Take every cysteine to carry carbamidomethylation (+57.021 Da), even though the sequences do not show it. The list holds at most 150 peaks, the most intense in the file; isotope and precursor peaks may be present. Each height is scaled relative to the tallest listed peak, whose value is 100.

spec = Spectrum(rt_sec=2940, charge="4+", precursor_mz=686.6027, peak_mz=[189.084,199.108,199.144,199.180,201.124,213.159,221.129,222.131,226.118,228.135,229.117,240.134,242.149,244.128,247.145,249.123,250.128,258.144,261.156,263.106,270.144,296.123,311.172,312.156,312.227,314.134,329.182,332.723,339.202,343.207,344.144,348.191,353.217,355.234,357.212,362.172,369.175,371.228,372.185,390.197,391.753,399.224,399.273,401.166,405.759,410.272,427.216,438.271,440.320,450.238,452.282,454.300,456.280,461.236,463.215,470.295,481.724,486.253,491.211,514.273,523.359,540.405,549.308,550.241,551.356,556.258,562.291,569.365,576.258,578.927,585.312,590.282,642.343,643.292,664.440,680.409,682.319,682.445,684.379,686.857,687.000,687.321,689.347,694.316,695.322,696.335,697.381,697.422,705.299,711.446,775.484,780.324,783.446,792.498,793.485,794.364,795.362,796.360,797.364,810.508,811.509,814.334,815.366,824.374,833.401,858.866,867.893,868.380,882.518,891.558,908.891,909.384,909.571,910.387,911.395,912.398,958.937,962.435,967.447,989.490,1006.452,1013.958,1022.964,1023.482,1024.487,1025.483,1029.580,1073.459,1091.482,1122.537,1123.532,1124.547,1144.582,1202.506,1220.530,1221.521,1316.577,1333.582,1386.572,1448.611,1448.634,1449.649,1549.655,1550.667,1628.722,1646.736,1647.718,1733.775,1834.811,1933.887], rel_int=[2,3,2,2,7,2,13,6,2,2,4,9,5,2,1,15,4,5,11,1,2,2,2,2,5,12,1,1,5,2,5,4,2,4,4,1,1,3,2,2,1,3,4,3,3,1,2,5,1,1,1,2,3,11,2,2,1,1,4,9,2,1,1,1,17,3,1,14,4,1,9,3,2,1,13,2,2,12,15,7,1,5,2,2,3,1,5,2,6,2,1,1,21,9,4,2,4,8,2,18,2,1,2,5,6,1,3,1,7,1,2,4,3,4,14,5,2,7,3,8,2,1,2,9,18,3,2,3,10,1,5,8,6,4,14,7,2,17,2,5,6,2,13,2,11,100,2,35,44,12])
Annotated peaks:
mz,ion
261.16,y2 +NK
390.20,y3 +E
461.24,y4 +A
576.26,y5 +D
705.30,y6 +E
833.40,y7 +K
962.44,y8 +E
481.72,y8^2+
1091.48,y9 +E
1220.53,y10 +E
1448.63,y12 +N(+0.98)I
1646.74,y14 +PT
1733.78,y15 +S
1834.81,y16 +T
1933.89,y17 +V
967.45,y17^2+
258.14,b2 +EK
357.21,b3 +V
456.28,b4 +V
569.37,b5 +L
682.45,b6 +I
810.51,b7 +Q
405.76,b7^2+
909.57,b8 +V
244.13,y2-NH3
372.19,y3-H2O
344.14,y6-H2O^2+
1073.46,y9-H2O
1202.51,y10-H2O
1316.58,y11-NH3
1628.72,y14-H2O
815.37,y14-NH3^2+
858.87,y15-NH3^2+
909.38,y16-NH3^2+
958.94,y17-NH3^2+
1022.96,y18-NH3^2+
240.13,b2-H2O
339.20,b3-H2O
438.27,b4-H2O
551.36,b5-H2O
664.44,b6-H2O
332.72,b6-H2O^2+
792.50,b7-H2O
793.49,b7-NH3
891.56,b8-H2O
697.38,b13-NH3^2+
199.11,int PT
199.14,int VV
201.12,int VT
213.16,int VL
228.14,int QV
229.12,int N(+0.98)I
242.15,int IQ
296.12,int PTN(+0.98)-H2O
311.17,int QVT-H2O
312.23,int VVL
314.13,int PTN(+0.98)
329.18,int QVT
355.23,int LIQ
401.17,int SPTN(+0.98)
427.22,int PTN(+0.98)I
440.32,int KVVL
454.30,int VLIQ
556.26,int PTN(+0.98)IE
811.51,b7 13C
1449.65,y12 13C
Match: EKVVLIQVTSPTN(+0.98)IEEEKEDAENK
Confidence: 0.95
PTMs: deamidation on N13
Molecular formula: C117H195N29O46
Share of listed intensity explained: 59%
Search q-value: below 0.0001
Residues the ladder does not order: E1-K2, P11-T12, N13-I14, N23-K24

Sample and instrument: The analysed material came from Sordaria macrospora. Sample details: strain: R19027 (wild type); genotype: wild type; genome: PRJNA391581; material: mycelium; time: 7 days; medium: BMM liquid medium; method: trypsin digestion, pH 8. The digesting enzyme was trypsin.